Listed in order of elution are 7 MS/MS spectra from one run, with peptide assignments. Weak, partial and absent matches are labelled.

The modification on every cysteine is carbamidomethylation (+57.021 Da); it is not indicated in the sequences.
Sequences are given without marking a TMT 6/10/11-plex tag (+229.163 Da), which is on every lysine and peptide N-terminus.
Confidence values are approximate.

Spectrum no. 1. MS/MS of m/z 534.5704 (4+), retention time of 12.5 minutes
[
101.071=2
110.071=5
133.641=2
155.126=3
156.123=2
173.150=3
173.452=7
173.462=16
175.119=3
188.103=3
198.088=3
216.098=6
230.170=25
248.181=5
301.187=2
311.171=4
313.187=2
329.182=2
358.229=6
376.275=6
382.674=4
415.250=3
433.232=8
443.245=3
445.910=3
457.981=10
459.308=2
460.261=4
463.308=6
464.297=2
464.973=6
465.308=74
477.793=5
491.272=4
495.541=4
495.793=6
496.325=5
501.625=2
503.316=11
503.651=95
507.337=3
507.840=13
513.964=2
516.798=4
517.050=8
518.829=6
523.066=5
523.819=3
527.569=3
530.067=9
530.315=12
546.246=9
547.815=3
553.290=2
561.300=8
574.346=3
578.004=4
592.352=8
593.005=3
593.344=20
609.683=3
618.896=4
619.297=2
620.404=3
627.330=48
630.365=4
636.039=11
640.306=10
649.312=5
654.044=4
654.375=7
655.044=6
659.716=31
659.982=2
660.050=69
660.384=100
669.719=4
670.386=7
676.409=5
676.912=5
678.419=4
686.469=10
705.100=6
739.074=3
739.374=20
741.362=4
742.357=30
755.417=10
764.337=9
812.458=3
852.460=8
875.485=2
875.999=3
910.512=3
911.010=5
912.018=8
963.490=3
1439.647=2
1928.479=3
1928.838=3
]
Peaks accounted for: 376.275 [y1] | 459.308 [y4(2+)] | 507.840 [y5(2+)] | 686.469 [y6(2+)] | 457.981 [y6(3+)] | 496.325 [y7(3+)] | 574.346 [y9(3+)] | 358.229 [b1] | 415.250 [b2] | 649.312 [b4] | 764.337 [b5] | 561.300 [b6(2+)] | 530.067 [p-H2O(4+)] | 530.315 [p-NH3(4+)] | 101.071 [imm. Q] | 230.170 [tag ion]
ID: QGPDDKPPSKK + a sodium ion in place of a proton (+21.982 Da) (site open) (40%)

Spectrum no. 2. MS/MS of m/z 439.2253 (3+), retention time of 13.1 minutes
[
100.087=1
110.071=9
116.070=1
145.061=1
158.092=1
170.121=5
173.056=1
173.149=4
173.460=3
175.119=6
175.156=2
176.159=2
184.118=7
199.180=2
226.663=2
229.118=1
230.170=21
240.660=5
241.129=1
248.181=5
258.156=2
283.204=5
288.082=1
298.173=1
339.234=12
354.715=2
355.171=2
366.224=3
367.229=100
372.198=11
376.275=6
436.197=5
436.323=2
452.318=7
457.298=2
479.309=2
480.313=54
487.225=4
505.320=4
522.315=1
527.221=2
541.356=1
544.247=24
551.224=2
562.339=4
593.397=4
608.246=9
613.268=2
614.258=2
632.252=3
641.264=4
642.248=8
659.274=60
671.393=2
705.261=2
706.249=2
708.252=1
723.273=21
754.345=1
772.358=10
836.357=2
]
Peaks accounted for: 175.119 [y1] | 436.197 [y3] | 551.224 [y4] | 608.246 [y5] | 723.273 [y6] | 836.357 [y7] | 367.229 [b1] | 184.118 [b1(2+)] | 480.313 [b2] | 240.660 [b2(2+)] | 593.397 [b3] | 354.715 [b4(2+)] | 158.092 [y1-NH3] | 258.156 [y2-CH4SO] | 372.198 [y3-CH4SO] | 487.225 [y4-CH4SO] | 544.247 [y5-CH4SO] | 659.274 [y6-CH4SO] | 705.261 [y6-H2O] | 706.249 [y6-NH3] | 772.358 [y7-CH4SO] | 339.234 [a1] | 452.318 [a2] | 145.061 [int(N[+0.9840]G-CO)] | 173.056 [int(N[+0.9840]G)] | 229.118 [int(LN[+0.9840])] | 288.082 [int(N[+0.9840]GD)] | 110.071 [imm. H] | 230.170 [tag ion]
ID: HLLN[+0.9840]GDNM[+15.9949]R (99%)
Matched intensity: 82% | Organism: Homo sapiens

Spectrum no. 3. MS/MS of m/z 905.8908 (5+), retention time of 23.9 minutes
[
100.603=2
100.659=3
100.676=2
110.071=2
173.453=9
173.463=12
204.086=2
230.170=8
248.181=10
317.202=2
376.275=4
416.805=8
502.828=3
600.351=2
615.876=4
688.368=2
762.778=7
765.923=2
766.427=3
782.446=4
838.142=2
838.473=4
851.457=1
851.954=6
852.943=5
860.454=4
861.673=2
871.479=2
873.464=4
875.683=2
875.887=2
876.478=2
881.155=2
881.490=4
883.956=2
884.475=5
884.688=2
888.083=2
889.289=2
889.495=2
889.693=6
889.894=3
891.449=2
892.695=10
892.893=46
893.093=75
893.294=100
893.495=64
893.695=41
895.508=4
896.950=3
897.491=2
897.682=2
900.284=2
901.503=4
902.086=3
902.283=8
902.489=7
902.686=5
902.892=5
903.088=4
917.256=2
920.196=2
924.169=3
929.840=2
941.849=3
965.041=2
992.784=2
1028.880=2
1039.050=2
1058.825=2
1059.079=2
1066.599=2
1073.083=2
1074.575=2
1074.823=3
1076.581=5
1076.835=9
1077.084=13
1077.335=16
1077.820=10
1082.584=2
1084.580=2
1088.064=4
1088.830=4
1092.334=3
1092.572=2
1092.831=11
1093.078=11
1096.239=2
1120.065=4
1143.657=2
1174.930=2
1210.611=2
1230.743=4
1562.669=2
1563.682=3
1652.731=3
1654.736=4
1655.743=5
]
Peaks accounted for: 376.275 [y1] | 416.805 [y3(2+)] | 502.828 [y5(2+)] | 1230.743 [y7] | 615.876 [y7(2+)] | 1120.065 [y15(2+)] | 317.202 [b1] | 688.368 [b4] | 860.454 [b6] | 765.923 [b10(2+)] | 851.954 [b12(2+)] | 1143.657 [b15(2+)] | 762.778 [b15(3+)] | 838.142 [b17(3+)] | 881.155 [b18(3+)] | 924.169 [b19(3+)] | 1088.064 [y15-CH4SO(2+)] | 892.893 [p-CH4SO(5+)] | 902.086 [p-H2O(5+)] | 902.283 [p-NH3(5+)] | 230.170 [tag ion] | 766.427 [b10(2+)+i] | 838.473 [b17(3+)+i] | 881.490 [b18(3+)+i] | 893.093 [p-CH4SO(5+)+i] | 893.294 [p-CH4SO(5+)+2i] | 893.495 [p-CH4SO(5+)+3i] | 902.489 [p-NH3(5+)+i] | 902.686 [p-NH3(5+)+2i] | 902.892 [p-NH3(5+)+3i]
ID: SLEEATPSKEGDILKPEEETM[+15.9949]EFPEGDKVK via the M+1 peak (90%)
Matched intensity: 57% | Organism: Homo sapiens

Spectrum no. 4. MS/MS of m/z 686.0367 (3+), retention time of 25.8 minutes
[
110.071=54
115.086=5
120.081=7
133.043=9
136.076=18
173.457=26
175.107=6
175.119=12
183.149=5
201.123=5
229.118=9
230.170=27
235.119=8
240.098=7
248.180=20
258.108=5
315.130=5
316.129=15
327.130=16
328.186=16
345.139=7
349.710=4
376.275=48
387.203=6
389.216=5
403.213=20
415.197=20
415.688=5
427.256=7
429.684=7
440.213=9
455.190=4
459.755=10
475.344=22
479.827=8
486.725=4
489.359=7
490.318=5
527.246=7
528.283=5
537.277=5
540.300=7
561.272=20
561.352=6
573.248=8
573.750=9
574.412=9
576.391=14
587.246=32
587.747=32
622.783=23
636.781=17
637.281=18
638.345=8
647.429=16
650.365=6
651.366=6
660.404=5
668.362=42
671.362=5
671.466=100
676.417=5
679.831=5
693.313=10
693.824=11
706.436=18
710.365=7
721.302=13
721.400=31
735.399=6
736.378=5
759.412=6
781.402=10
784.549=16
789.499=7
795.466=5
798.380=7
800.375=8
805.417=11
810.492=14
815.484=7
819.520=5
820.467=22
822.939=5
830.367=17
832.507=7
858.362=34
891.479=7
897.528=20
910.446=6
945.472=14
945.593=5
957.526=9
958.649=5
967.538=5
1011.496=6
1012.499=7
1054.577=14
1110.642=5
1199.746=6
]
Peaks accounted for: 376.275 [y1] | 475.344 [y2] | 574.412 [y3] | 671.466 [y4] | 784.549 [y5] | 561.272 [b3] | 721.302 [b4] | 858.362 [b5] | 429.684 [b5(2+)] | 587.246 [b7(2+)] | 636.781 [b8(2+)] | 830.367 [a5] | 415.197 [int(PW[+31.9898]V)] | 528.283 [int(PW[+31.9898]VL)] | 110.071 [imm. H] | 133.043 [imm. C(cam)] | 230.170 [tag ion] | 587.747 [b7(2+)+i] | 637.281 [b8(2+)+i]
ID: TDDCHPW[+31.9898]VLPVVK (90%)
Matched intensity: 39% | Organism: Homo sapiens

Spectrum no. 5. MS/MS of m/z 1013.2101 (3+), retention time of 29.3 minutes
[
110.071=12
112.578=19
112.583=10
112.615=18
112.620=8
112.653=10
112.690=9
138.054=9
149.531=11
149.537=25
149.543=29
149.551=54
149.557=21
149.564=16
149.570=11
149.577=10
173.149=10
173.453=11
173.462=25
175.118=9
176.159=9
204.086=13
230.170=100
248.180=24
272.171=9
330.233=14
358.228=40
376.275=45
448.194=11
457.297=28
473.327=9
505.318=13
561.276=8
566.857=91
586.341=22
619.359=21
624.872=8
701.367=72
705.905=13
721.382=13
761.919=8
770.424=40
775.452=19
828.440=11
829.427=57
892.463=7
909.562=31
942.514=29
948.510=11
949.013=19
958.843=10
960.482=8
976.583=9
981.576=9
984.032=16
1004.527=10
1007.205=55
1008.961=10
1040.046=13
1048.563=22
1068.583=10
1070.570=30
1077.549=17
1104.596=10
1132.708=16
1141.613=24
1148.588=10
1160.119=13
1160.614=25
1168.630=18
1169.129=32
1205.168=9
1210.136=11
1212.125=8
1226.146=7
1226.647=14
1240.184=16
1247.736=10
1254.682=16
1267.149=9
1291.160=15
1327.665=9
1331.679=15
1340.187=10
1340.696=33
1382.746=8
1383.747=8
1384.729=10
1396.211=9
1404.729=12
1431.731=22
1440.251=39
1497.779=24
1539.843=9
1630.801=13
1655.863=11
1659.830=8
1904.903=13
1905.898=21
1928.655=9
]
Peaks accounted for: 376.275 [y1] | 505.318 [y2] | 619.359 [y3] | 775.452 [y5] | 1132.708 [y6] | 566.857 [y6(2+)] | 1247.736 [y7] | 705.905 [y8(2+)] | 1539.843 [y9] | 770.424 [y9(2+)] | 948.510 [y12(2+)] | 984.032 [y13(2+)] | 1104.596 [y15(2+)] | 1168.630 [y16(2+)] | 1226.146 [y17(2+)] | 1340.187 [y19(2+)] | 358.228 [b1] | 457.297 [b2] | 586.341 [b3] | 701.367 [b4] | 829.427 [b5] | 942.514 [b6] | 1070.570 [b7] | 1141.613 [b8] | 1254.682 [b9] | 1382.746 [b10] | 1497.779 [b11] | 1904.903 [b14] | 761.919 [y9-NH3(2+)] | 1331.679 [y19-NH3(2+)] | 330.233 [a1] | 1007.205 [p-NH3(3+)] | 230.170 [tag ion] | 949.013 [y12(2+)+i] | 1169.129 [y16(2+)+i] | 1226.647 [y17(2+)+i] | 1340.696 [y19(2+)+i] | 1383.747 [b10+i] | 1905.898 [b14+i]
ID: QVEDQIQALQDEYDKGVNEK via the M+1 peak (99%)
Matched intensity: 55% | Organism: Homo sapiens

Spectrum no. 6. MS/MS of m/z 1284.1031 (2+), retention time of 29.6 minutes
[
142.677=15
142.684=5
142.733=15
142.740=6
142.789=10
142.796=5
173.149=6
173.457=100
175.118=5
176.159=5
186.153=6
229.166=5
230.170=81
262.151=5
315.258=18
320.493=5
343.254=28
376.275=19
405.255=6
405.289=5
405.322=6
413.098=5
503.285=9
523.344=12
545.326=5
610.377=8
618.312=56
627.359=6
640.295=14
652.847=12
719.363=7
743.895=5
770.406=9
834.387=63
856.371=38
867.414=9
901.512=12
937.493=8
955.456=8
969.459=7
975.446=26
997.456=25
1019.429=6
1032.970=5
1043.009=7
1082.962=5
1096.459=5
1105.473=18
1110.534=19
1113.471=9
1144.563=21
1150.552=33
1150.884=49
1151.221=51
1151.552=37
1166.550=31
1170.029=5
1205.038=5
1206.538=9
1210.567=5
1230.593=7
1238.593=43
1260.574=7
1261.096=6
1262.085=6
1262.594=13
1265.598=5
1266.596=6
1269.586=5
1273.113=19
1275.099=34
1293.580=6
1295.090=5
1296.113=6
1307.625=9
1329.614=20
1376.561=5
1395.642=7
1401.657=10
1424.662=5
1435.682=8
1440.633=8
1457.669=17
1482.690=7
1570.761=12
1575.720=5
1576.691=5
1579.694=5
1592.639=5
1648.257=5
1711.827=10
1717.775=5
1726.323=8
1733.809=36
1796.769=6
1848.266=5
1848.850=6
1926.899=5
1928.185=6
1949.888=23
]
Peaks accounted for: none made
ID: unknown

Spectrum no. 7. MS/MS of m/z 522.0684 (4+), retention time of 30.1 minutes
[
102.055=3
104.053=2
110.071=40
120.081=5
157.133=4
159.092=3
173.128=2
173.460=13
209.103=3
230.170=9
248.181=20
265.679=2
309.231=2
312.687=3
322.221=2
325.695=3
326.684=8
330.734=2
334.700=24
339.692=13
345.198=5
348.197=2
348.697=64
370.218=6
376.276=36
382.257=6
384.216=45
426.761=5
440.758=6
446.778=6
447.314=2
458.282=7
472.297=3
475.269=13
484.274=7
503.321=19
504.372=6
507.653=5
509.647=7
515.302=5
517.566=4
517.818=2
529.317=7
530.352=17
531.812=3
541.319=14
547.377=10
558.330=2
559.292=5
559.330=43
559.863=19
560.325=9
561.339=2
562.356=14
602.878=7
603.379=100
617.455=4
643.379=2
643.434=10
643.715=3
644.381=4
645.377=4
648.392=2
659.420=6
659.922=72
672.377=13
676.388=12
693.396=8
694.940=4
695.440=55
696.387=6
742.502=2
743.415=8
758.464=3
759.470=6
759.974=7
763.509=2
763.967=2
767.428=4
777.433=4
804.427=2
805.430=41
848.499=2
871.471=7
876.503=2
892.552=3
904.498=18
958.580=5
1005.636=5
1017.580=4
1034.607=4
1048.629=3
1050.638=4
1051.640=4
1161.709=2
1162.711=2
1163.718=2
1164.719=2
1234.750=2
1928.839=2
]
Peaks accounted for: 345.198 [b1] | 458.282 [b2] | 559.330 [b3] | 696.387 [b4] | 348.697 [b4(2+)] | 767.428 [b5] | 384.216 [b5(2+)] | 440.758 [b6(2+)] | 484.274 [b7(2+)] | 541.319 [b3-H2O] | 339.692 [b4-H2O(2+)] | 475.269 [b7-H2O(2+)] | 531.812 [b8-H2O(2+)] | 645.377 [int(ESAK)] | 102.055 [imm. E] | 110.071 [imm. H] | 230.170 [tag ion]
ID: DLTHAISILESAKAR via the M+2 peak (85%)
Matched intensity: 28%

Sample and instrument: Organism of origin: Homo sapiens. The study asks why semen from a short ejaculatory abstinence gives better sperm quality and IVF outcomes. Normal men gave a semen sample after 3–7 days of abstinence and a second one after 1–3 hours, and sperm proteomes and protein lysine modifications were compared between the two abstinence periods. Recorded for this sample: material: sperm from semen; clinical group: normal. Protein cleavage by trypsin. The fragmentation method was HCD, and the measurements were made on Orbitrap Fusion.